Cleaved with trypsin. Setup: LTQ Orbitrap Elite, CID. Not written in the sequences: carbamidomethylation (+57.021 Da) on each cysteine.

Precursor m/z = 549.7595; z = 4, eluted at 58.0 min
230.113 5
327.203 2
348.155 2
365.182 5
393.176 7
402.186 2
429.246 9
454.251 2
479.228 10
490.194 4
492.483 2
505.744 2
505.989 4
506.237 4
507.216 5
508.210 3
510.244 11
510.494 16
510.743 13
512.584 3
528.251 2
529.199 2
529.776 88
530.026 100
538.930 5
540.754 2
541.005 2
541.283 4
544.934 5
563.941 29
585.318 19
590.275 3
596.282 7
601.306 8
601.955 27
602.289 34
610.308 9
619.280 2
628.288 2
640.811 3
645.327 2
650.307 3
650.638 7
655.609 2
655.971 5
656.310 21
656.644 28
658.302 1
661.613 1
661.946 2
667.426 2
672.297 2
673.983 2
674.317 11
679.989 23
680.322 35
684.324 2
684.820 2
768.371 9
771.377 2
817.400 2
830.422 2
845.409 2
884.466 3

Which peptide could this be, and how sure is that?
SAAYNGPPASPSHETGAFAHAR
Confidence: very strong

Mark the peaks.
454.25 y4, 830.42 y8, 640.81 y12++, 684.32 y13++, 768.37 y15++, 512.58 y15+++, 544.93 y16+++, 845.41 y17++, 563.94 y17+++, 601.96 y18+++, 656.31 y19+++, 492.48 y19++++, 679.99 y20+++, 510.24 y20++++, 230.11 b3, 393.18 b4, 507.22 b5, 619.28 b13++, 490.19 b5-NH3, 365.18 a4, 479.23 a5, 510.49 y20++++ 13C, 510.74 y20++++ 13C2, 602.29 y18+++ 13C, 656.64 y19+++ 13C, 680.32 y20+++ 13C, 684.82 y13++ 13C